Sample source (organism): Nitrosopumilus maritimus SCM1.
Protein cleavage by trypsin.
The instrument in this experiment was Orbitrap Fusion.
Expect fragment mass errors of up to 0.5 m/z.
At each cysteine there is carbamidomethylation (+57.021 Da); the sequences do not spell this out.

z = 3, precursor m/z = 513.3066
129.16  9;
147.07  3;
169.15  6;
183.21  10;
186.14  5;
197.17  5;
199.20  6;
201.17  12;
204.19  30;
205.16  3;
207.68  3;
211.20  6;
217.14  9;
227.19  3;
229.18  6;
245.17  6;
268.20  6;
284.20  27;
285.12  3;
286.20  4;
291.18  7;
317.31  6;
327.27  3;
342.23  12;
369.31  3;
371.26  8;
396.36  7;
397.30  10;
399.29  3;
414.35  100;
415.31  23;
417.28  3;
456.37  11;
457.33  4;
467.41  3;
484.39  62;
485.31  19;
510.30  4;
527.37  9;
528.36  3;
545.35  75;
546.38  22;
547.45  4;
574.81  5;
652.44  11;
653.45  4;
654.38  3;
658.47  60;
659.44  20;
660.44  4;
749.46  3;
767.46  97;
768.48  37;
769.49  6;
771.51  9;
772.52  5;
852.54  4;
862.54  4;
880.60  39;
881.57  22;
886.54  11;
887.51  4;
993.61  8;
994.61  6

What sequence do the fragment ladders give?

The precursor m/z of 513.3066 at charge 3+ translates to a neutral mass of 1536.898 Da.

Stepping through the y ions from the C-terminus, beginning from water plus a proton (19.018):
y1 147.07: +128.05 = K/Q
y2 204.19: +57.12 = G
y3 317.31: +113.12 = L/I
y4 414.35: +97.04 = P
y5 545.35: +131.00 = M
y6 658.47: +113.12 = L/I
y7 771.51: +113.04 = L/I
y8 886.54: +115.03 = D
Between the last y ion and the whole peptide (MH+): 651.37 = residues left unassigned

b series, reading in from the N-terminus, initial value a proton (1.007):
b? 371.26: +370.25 = residues left unassigned
b? 484.39: +113.13 = L/I
b? 652.44: +168.05 = a gap that may be A + P (this step gives no order)
b? 767.46: +115.02 = D
b? 880.60: +113.14 = L/I
b? 993.61: +113.01 = L/I

These steps get as far as [370.25 Da]L[168.05 Da]DLLMPLG(K/Q), leaving the gaps open. Each L may be isoleucine.

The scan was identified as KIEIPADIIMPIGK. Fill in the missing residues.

Gap 370.25 -> KIE (370.222)
Gap 168.05 -> PA (168.090)
Peptide mass: 1536.895 Da (calculated).

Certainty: 0.99
Matched peaks: y1 +K 147.07 | y2 +G 204.19 | y3 +I 317.31 | y4 +P 414.35 | y4^2 207.68 | y5 +M 545.35 | y6 +I 658.47 | y7 +I 771.51 | y8 +D 886.54 | b3 +KIE 371.26 | b4 +I 484.39 | b5^2 +P 291.18 | b6 +A 652.44 | b7 +D 767.46 | b8 +I 880.60 | b9 +I 993.61 | y1-H2O 129.16 | y4-H2O 396.36 | y4-NH3 397.30 | y5-H2O 527.37 | b4-NH3 467.41 | b7-H2O 749.46 | b8-H2O 862.54 | a4 456.37 | y4 13C 415.31 | b4 13C 485.31 | y5 13C 546.38 | b6 13C 653.45 | y6 13C 659.44 | b7 13C 768.48 | y7 13C 772.52 | b8 13C 881.57 | y8 13C 887.51 | b9 13C 994.61